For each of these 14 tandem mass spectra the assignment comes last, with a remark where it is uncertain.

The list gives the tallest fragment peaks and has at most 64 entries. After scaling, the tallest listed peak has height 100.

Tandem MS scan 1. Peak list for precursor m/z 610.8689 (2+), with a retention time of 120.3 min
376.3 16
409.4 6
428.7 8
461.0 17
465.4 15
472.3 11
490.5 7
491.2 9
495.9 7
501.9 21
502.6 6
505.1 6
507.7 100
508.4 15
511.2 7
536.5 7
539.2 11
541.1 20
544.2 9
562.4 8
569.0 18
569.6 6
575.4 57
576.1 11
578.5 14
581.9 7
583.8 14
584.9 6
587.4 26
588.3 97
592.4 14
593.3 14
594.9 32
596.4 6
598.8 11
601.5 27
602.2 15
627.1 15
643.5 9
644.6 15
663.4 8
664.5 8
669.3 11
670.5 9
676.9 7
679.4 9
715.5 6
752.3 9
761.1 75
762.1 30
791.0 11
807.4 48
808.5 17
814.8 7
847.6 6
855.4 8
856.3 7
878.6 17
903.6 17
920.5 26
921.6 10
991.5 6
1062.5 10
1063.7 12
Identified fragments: none made
Proposed peptide: no confident match

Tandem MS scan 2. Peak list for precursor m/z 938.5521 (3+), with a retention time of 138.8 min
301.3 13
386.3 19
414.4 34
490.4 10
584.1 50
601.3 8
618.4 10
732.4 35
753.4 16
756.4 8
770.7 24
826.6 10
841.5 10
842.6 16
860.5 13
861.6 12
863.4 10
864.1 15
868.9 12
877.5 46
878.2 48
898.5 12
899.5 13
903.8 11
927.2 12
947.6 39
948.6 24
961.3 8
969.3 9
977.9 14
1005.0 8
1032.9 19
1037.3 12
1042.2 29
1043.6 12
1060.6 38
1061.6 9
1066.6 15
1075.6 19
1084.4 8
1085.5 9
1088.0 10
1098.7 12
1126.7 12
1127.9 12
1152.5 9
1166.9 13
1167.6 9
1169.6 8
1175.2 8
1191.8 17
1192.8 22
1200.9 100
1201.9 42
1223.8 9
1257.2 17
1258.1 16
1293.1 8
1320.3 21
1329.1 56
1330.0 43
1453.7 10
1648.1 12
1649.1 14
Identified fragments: 301.3 -> b1, 386.3 -> a2, 414.4 -> b2, 490.4 -> y3, 584.1 -> b7 2+, 601.3 -> y4-NH3, 618.4 -> y4, 732.4 -> y5, 770.7 -> b10 2+, 842.6 -> y6-H2O, 860.5 -> y6, 877.5 -> b12 2+, 947.6 -> y7, 948.6 -> y7 iso1, 977.9 -> b14 2+, 1032.9 -> b15-H2O 2+, 1043.6 -> y8-NH3, 1060.6 -> y8, 1061.6 -> y8 iso1, 1098.7 -> b16 2+, 1152.5 -> y17 2+, 1166.9 -> b7, 1200.9 -> y18 2+, 1257.2 -> y19 2+
Proposed peptide: (tmt)-ALPGQLK(tmt)PFETLLSQNQGGK(tmt)
Estimated confidence: confident
Modifications: a TMT 6/10/11-plex tag on the N-terminus, a TMT 6/10/11-plex tag on K7 and a TMT 6/10/11-plex tag on K20 | Molecular formula: C119[13C]12H216N29[15N]3O35 | Calculated mass: 2812.6419 Da | Precursor error: -2.7 ppm | Bond coverage: 11 of 19 | Protein: Glutathione S-transferase P (GSTP1, P09211)

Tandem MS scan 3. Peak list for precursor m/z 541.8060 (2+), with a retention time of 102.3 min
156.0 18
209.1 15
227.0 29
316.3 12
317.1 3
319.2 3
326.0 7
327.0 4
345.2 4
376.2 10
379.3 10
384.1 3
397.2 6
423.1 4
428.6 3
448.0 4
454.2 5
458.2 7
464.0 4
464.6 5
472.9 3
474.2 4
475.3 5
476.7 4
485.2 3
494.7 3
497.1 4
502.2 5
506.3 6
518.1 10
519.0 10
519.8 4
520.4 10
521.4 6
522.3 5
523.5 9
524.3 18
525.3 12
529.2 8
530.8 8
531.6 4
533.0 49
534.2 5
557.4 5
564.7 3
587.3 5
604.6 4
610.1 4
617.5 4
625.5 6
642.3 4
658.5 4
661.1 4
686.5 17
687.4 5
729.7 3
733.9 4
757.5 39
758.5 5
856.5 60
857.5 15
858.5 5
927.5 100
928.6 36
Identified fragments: none made
Proposed peptide: unidentified

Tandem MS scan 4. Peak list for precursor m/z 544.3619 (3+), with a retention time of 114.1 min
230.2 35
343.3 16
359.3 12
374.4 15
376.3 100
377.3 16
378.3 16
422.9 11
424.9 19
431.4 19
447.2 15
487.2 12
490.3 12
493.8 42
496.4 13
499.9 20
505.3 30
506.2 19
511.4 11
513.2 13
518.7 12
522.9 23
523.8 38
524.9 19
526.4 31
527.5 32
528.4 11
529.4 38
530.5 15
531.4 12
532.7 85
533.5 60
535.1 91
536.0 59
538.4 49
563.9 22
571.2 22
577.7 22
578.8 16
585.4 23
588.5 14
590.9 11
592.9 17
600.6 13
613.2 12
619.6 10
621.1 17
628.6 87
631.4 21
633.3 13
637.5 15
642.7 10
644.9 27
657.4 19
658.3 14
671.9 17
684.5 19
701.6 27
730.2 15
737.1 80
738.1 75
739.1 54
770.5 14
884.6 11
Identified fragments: none made
Proposed peptide: no confident match

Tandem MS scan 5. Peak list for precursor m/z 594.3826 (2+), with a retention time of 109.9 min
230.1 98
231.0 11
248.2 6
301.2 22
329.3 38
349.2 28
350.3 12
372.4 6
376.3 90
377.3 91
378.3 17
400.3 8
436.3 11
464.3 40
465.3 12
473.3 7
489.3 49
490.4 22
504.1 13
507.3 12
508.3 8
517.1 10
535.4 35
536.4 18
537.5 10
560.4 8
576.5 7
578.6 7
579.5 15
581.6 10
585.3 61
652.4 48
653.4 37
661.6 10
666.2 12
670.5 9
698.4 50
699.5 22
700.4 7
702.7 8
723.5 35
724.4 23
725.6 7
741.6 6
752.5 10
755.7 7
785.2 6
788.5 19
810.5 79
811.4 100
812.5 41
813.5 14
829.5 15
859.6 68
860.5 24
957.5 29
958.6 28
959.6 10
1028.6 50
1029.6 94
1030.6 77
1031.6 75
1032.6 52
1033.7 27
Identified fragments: none made
Proposed peptide: no reliable match

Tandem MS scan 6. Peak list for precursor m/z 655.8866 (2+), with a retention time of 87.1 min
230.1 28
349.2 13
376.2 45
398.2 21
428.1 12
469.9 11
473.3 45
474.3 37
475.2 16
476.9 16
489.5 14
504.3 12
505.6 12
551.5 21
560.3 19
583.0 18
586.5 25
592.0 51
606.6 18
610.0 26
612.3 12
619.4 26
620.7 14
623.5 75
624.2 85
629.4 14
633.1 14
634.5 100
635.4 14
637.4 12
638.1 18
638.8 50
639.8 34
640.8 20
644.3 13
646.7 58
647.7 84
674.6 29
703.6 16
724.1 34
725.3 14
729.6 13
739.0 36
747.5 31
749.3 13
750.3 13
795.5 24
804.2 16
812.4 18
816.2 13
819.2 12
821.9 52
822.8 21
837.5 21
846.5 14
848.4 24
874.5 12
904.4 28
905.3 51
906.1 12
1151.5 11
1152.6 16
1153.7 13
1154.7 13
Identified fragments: none made
Proposed peptide: none found

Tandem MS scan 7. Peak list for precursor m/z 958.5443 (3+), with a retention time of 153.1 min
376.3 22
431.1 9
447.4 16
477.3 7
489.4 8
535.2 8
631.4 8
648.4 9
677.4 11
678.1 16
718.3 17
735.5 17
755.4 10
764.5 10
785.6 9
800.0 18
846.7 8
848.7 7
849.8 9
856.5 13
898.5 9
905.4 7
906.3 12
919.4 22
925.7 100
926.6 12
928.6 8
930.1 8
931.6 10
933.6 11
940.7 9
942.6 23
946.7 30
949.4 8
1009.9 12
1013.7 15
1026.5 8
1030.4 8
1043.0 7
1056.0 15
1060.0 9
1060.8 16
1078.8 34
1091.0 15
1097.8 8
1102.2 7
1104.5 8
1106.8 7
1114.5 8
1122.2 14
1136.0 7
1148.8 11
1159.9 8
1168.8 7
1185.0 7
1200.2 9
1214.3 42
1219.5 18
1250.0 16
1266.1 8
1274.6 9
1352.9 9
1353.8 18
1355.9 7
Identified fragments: none made
Proposed peptide: unassigned

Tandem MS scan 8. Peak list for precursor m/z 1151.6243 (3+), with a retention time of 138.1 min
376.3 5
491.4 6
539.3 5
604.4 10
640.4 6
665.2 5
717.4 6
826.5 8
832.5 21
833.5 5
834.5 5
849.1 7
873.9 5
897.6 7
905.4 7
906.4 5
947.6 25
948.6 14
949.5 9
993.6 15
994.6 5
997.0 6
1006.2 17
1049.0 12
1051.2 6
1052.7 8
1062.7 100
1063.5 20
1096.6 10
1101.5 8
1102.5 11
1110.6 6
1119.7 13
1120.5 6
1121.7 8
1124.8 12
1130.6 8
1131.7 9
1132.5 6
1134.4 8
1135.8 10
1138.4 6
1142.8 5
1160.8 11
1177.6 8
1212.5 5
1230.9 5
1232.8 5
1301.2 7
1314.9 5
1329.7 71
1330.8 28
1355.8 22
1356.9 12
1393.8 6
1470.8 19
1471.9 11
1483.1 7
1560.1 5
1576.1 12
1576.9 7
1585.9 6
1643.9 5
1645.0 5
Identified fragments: 376.3 -> y1, 491.4 -> b2, 604.4 -> y3, 849.1 -> b13 2+, 947.6 -> y15 2+, 993.6 -> b6, 994.6 -> b6 iso1, 1006.2 -> b16 2+, 1062.7 -> b17 2+, 1124.8 -> y19-H2O 2+, 1135.8 -> y8, 1230.9 -> y21 2+, 1329.7 -> y10, 1330.8 -> y10 iso1, 1643.9 -> y13, 1645.0 -> y13 iso1
Proposed peptide: (tmt)-NFQNIFPPSATLHLSNIPPSVSEEDLK(tmt)
Estimated confidence: confident
Modifications: a TMT 6/10/11-plex tag on the N-terminus and a TMT 6/10/11-plex tag on K27 | Molecular formula: C151[13C]8H248N36[15N]2O47 | Calculated mass: 3451.8393 Da | Precursor error: +3.4 ppm | Bond coverage: 10 of 26 | Protein: Polypyrimidine tract-binding protein 1 (PTBP1, P26599)

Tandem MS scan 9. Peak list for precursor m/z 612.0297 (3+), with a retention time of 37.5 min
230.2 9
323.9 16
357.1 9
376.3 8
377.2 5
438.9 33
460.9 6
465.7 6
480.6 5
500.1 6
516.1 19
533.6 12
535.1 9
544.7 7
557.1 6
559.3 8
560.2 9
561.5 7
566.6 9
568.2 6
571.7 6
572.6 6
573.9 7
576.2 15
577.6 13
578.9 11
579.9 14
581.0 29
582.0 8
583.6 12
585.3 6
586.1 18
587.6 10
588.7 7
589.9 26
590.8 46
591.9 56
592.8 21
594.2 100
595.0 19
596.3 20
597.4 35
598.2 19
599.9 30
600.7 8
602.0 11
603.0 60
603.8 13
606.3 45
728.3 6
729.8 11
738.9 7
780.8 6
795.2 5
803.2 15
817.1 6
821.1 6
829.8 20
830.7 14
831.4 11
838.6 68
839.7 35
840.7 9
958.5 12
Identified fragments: 323.9 -> y3 2+, 376.3 -> y1, 438.9 -> y5 2+, 560.2 -> y7 2+, 587.6 -> b1, 606.3 -> precursor-H2O 3+, 729.8 -> b8 2+, 958.5 -> b4
Proposed peptide: (tmt)-K(tmt)QNETENRK(tmt)
Estimated confidence: doubtful

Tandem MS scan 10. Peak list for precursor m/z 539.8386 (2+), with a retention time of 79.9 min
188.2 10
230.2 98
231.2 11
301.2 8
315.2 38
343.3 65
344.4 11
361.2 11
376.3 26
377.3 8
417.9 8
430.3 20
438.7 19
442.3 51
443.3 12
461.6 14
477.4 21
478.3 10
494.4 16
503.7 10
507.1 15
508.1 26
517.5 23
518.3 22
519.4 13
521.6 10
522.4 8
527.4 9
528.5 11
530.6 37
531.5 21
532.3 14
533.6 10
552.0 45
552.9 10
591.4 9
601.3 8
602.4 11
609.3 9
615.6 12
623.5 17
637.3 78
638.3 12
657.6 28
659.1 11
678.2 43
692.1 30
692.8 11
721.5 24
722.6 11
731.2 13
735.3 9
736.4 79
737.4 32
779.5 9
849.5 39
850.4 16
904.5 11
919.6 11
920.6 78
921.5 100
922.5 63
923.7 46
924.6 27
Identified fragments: none made
Proposed peptide: unidentified

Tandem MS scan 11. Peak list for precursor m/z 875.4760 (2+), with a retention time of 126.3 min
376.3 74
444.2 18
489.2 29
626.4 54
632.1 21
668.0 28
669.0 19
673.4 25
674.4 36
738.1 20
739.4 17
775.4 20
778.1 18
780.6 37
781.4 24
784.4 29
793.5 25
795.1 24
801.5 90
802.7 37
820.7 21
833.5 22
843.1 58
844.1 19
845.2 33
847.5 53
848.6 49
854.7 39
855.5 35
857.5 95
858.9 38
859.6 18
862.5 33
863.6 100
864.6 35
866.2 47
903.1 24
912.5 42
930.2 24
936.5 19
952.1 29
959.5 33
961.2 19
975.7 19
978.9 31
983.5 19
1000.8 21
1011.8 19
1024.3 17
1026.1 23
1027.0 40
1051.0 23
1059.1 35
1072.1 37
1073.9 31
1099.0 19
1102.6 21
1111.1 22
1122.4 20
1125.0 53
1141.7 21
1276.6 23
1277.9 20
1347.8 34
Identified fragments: none made
Proposed peptide: no reliable match

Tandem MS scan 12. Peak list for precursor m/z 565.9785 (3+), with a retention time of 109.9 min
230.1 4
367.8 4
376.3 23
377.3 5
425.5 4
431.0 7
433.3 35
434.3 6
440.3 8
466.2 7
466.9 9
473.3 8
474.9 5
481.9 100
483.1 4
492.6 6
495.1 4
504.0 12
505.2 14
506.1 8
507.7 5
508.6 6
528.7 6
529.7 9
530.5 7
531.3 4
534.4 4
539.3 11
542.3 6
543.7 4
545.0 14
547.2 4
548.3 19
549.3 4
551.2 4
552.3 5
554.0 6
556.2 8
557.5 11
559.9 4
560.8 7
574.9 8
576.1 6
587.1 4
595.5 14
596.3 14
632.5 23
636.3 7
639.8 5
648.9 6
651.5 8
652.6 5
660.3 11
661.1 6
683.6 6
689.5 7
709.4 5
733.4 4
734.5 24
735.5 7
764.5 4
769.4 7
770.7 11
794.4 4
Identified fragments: 376.3 -> y1, 377.3 -> y1 iso1, 433.3 -> y2, 434.3 -> y2 iso1, 481.9 -> y6 2+ or b7 2+, 548.3 -> y3, 549.3 -> y3 iso1, 632.5 -> b9 2+, 734.5 -> y4 or b5
Proposed peptide: (tmt)-RGGFSLDWDGK(tmt)
Estimated confidence: leaning

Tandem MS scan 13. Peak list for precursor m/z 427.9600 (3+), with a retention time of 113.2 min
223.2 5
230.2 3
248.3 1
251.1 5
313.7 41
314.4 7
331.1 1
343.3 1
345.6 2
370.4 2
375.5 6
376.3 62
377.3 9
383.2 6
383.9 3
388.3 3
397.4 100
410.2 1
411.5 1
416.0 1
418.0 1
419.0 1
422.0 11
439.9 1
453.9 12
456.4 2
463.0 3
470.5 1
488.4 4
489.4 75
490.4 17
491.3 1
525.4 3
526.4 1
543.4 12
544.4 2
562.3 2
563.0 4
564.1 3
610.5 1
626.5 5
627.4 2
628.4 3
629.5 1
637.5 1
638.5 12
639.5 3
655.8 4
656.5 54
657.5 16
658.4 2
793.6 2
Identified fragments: 313.7 -> y3 2+, 376.3 -> y1, 377.3 -> y1 iso1, 388.3 -> b5-H2O 2+, 397.4 -> b5 2+, 422.0 -> precursor-H2O 3+, 453.9 -> b6 2+, 489.4 -> y2, 490.4 -> y2 iso1, 525.4 -> b3-H2O, 526.4 -> b3-H2O iso1, 543.4 -> b3, 544.4 -> b3 iso1, 626.5 -> y3, 627.4 -> y3 iso1, 638.5 -> b4-H2O, 639.5 -> b4-H2O iso1, 656.5 -> b4, 657.5 -> b4 iso1
Proposed peptide: (tmt)-LISIHIK(tmt)
Estimated confidence: fairly confident
Modifications: a TMT 6/10/11-plex tag on the N-terminus and a TMT 6/10/11-plex tag on K7 | Molecular formula: C55[13C]8H110N12[15N]2O13 | Calculated mass: 1280.8586 Da | Precursor error: -0.3 ppm | Bond coverage: 4 of 6

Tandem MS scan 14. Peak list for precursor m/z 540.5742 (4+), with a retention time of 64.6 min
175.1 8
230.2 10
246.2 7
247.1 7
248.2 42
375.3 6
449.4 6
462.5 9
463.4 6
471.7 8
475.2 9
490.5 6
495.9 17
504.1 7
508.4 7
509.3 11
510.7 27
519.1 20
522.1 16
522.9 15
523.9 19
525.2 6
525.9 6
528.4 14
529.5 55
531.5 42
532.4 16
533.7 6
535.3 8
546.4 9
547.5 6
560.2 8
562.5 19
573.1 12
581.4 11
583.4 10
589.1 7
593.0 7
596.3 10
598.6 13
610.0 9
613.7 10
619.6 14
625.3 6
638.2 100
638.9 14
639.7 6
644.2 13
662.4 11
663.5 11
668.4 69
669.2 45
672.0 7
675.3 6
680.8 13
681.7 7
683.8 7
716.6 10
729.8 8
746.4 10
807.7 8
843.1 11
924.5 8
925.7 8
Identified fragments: none made
Proposed peptide: unidentified

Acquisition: Sample: Homo sapiens. For digestion, trypsin was used. Spectra from Orbitrap Fusion, fragmentation method CID. Fragment masses are of low resolution, good to about 0.5 m/z.